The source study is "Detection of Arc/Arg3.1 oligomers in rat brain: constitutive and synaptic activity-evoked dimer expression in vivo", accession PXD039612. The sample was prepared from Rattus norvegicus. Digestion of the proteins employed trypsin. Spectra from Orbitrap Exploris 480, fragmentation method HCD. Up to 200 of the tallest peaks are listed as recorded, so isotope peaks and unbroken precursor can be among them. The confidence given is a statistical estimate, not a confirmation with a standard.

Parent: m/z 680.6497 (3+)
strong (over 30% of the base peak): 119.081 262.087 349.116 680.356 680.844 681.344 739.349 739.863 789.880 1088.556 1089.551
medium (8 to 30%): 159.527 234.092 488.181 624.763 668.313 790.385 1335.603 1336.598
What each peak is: 234.09: a2, 262.09: b2, 349.12: b3, 668.31: y11^2, 739.35: y13^2, 789.88: y14^2, 790.39: y14^2+i, 1088.56: y9, 1089.55: y9+i, 1335.60: y11, 1336.60: y11+i
Top hit: TC(+57.02)SLTAASC(+57.02)PHFC(+57.02)SVLTK (very likely, 90%)
Theoretical neutral mass: 2038.9275 Da; Mass error: -0.1 ppm; Bond coverage: 6 of 17; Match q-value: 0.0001; Source protein: Ribonuclease inhibitor (Rnh1, P29315); Protein positions: 317-334; Protein's organism: Rattus norvegicus; Order taken from the database: T1-C2, S8-C9, P10-K18